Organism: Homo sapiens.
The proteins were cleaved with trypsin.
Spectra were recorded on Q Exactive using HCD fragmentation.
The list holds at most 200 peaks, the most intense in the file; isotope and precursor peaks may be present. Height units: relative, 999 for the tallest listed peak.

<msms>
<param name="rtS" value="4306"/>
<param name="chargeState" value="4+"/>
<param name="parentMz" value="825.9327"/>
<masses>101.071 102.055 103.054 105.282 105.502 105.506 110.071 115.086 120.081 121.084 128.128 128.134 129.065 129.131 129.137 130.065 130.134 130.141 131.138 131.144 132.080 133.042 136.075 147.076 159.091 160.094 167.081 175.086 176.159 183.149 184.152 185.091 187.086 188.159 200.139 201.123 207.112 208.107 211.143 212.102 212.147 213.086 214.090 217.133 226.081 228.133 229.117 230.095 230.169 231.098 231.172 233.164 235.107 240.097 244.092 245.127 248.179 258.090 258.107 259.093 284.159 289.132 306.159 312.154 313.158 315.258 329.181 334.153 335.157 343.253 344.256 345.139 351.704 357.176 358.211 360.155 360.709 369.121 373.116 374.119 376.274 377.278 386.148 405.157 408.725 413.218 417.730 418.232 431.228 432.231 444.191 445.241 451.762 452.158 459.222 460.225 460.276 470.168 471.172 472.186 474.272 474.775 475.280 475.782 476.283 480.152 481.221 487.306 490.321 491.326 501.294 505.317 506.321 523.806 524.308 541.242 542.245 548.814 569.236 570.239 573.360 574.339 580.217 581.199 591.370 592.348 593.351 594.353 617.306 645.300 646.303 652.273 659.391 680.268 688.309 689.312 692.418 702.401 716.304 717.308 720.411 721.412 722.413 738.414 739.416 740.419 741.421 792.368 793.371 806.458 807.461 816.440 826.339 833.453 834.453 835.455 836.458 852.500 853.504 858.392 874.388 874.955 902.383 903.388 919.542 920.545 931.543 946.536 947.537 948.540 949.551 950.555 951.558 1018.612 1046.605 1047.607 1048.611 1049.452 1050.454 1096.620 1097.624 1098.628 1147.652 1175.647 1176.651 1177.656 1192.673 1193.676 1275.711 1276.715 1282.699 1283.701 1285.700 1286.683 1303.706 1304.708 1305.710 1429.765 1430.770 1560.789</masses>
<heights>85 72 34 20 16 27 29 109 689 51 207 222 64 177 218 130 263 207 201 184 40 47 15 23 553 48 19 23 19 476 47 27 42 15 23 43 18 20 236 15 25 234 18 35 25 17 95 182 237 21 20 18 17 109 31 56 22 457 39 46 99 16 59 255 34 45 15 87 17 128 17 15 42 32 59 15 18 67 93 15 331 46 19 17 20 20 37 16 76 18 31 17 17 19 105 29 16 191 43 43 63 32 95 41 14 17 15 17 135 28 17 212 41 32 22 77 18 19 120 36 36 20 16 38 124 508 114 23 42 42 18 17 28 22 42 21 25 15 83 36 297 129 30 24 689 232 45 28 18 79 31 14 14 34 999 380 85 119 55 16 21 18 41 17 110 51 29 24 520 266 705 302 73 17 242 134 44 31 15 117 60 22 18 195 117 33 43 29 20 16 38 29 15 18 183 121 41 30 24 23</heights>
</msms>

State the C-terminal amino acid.
That is lysine (K).

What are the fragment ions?
376.274 = y1 +K[TMT6plex], 505.317 = y2 +E, 592.348 = y3 +S, 739.416 = y4 +F, 852.500 = y5 +I, 949.551 = y6 +P, 475.280 = y6 2+, 1096.620 = y7 +F, 548.814 = y7 2+, 1282.699 = y8 +W, 1429.765 = y9 +F, 343.253 = b1 +[TMT6plex]-I, 490.321 = b2 +F, 591.370 = b3 +T, 720.411 = b4 +E, 834.453 = b5 +N, 947.537 = b6 +I, 1046.605 = b7 +V, 1175.647 = b8 +E, 1303.706 = b9 +Q, 1560.789 = b11 +PC[Carbamidomethyl], 487.306 = y2-H2O, 574.339 = y3-H2O, 931.543 = y6-H2O, 573.360 = b3-H2O, 702.401 = b4-H2O, 816.440 = b5-H2O, 1285.700 = b9-H2O, 1286.683 = b9-NH3, 315.258 = a1, 692.418 = a4, 806.458 = a5, 919.542 = a6, 1018.612 = a7, 1147.652 = a8, 1275.711 = a9, 183.149 = internal PI-CO, 185.091 = internal PD-CO, 200.139 = internal NI-CO, 201.123 = internal VE-CO, 207.112 = internal FS-CO, 211.143 = internal PI, 213.086 = internal PD, 217.133 = internal FP-CO, 226.081 = internal EN-H2O, 228.133 = internal NI, 229.117 = internal VE, 230.095 = internal PC[Carbamidomethyl]-CO, 231.098 = internal TE, 235.107 = internal FS, 240.097 = internal EQ-H2O, 244.092 = internal EN, 245.127 = internal FP, 258.090 = internal PC[Carbamidomethyl], 258.107 = internal EQ, 306.159 = internal FW-CO, 312.154 = internal PDV, 334.153 = internal FW, 345.139 = internal TEN, 357.176 = internal ENI, 358.211 = internal FPI, 373.116 = internal C[Carbamidomethyl]PD, 386.148 = internal QPC[Carbamidomethyl], 445.241 = internal PIFS, 459.222 = internal PDVF, 470.168 = internal PC[Carbamidomethyl]PD, 472.186 = internal C[Carbamidomethyl]PDV, 481.221 = internal FWF, 569.236 = internal PC[Carbamidomethyl]PDV, 645.300 = internal PDVFW, 716.304 = internal PC[Carbamidomethyl]PDVF, 792.368 = internal PDVFWF, 101.071 = immonium Q, 102.055 = immonium E, 120.081 = immonium F, 133.042 = immonium C(cam), 159.091 = immonium W, 230.169 = whole tag, 128.128 = reporter ion, 128.134 = reporter ion, 129.131 = reporter ion, 129.137 = reporter ion, 130.134 = reporter ion, 130.141 = reporter ion, 131.138 = reporter ion, 131.144 = reporter ion, 121.084 = immonium F 13C, 160.094 = immonium W 13C, 184.152 = internal PI-CO 13C, 212.147 = internal PI 13C, 214.090 = internal PD 13C, 231.172 = whole tag 13C, 259.093 = internal PC[Carbamidomethyl] 13C, 313.158 = internal PDV 13C, 335.157 = internal FW 13C, 344.256 = b1 13C, 374.119 = internal C[Carbamidomethyl]PD 13C, 377.278 = y1 13C, 460.225 = internal PDVF 13C, 471.172 = internal PC[Carbamidomethyl]PD 13C, 475.782 = y6 2+ 13C, 476.283 = y6 2+ 13C2, 491.326 = b2 13C, 506.321 = y2 13C, 570.239 = internal PC[Carbamidomethyl]PDV 13C, 593.351 = y3 13C, 594.353 = y3 13C2, 646.303 = internal PDVFW 13C, 717.308 = internal PC[Carbamidomethyl]PDVF 13C, 721.412 = b4 13C, 722.413 = b4 13C2, 740.419 = y4 13C, 741.421 = y4 13C2, 793.371 = internal PDVFWF 13C, 807.461 = a5 13C, 835.455 = b5 13C, 836.458 = b5 13C2, 853.504 = y5 13C, 920.545 = a6 13C, 948.540 = b6 13C, 950.555 = y6 13C, 951.558 = y6 13C2, 1047.607 = b7 13C, 1048.611 = b7 13C2, 1097.624 = y7 13C, 1098.628 = y7 13C2, 1176.651 = b8 13C, 1177.656 = b8 13C2, 1276.715 = a9 13C, 1283.701 = y8 13C, 1304.708 = b9 13C, 1305.710 = b9 13C2, 1430.770 = y9 13C

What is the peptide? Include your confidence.
[TMT6plex]-IFTENIVEQPC[Carbamidomethyl]PDVFWFPIFSEK[TMT6plex] - very high, 99%

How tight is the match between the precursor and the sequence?
+1.0 ppm, based on a calculated m/z of 825.9318.

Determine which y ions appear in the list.
y1, y2, y3, y4, y5, y6, y7, y8 and y9.